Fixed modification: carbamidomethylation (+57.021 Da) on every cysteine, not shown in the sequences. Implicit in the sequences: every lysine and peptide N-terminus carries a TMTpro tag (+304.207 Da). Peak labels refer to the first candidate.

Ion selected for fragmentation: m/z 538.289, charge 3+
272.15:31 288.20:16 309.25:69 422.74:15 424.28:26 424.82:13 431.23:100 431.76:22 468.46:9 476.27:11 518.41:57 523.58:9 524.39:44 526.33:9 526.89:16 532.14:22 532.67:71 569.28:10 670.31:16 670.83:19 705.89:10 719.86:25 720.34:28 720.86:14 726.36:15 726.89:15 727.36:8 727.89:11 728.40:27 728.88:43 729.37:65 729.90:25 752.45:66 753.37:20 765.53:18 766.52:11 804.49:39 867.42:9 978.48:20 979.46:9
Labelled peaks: 476.27: y4+, 752.45: y6+, 867.42: y7+, 309.25: b2++, 431.23: b4++, 569.28: b6++, 670.83: b8++, 720.34: b9++, 728.40: b3-H2O+, 729.37: b3-NH3+, 532.67: precursor-H2O+++, 753.37: y6+ M+1
Assignment: RREDFEAMVR (secure)
Modifications: only the fixed ones
Share of listed intensity explained: 47%
Bond coverage: 6 of 9
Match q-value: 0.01
Protein match: Antibiotic biosynthesis monooxygenase domain protein (KY5_6673, A0A291QJ06)
Protein positions: 67-76

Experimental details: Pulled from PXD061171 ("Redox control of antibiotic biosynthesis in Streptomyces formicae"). The sample analysed here came from Streptomyces formicae. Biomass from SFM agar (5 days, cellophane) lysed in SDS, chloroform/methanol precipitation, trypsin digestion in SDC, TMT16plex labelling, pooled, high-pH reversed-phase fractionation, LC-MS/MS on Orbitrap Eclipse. Enzyme used for proteolysis: trypsin. Instrument: Orbitrap Eclipse; fragmentation: CID. Fragment tolerance: 0.5 m/z.